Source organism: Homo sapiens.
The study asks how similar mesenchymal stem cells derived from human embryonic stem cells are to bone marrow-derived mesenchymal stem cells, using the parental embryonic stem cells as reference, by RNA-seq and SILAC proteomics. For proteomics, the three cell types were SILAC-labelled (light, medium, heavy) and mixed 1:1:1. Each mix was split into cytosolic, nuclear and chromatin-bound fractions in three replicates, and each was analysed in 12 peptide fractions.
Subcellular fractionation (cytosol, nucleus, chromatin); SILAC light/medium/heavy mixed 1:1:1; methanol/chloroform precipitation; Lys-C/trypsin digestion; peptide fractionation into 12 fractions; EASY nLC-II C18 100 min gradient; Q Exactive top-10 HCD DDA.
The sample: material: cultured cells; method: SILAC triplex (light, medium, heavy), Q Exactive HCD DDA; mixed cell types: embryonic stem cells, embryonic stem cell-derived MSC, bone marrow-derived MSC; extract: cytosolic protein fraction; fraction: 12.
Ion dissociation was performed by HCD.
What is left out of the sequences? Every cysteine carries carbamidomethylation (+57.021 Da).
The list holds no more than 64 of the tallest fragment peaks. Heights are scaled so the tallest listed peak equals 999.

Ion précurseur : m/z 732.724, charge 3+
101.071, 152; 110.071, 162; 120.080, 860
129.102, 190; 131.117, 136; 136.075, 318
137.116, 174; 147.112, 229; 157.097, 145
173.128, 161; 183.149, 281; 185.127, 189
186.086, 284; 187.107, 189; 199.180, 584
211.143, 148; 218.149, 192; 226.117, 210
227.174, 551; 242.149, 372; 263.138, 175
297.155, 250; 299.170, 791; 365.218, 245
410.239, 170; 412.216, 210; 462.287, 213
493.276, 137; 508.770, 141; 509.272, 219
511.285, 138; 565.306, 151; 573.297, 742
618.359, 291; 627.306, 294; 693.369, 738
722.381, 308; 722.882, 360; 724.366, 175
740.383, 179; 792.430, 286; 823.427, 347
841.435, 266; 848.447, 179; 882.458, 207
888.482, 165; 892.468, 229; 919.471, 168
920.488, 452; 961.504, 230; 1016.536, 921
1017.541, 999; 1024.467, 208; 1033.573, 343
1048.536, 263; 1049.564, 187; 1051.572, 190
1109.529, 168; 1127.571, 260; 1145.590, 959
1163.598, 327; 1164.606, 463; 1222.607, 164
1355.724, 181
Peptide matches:
* VSGSPGAAITPLPSTQNGPVFAK, 0.99
Molecular formula: C98H158N26O31 | Calculated monoisotopic mass: 2195.1586 Da | Taxon: Homo sapiens
Peaks accounted for: y1 (147.112), y2 (218.149), y3 (365.218), y6 (618.359), y9 (961.504), y10 (1048.536), y11 (1145.590), y11^2 (573.297), y13 (1355.724), b2 (187.107), b8 (627.306), b9 (740.383), b10 (841.435), b12 (1051.572), y1-H2O (129.102), y11-H2O (1127.571), b3-H2O (226.117), b9-H2O (722.381), b10-H2O (823.427), b11-H2O (920.488), int(PGAA) (297.155), int(PGAAI) (410.239), int(PGAAIT) (511.285), Q immonium (101.071), F immonium (120.080)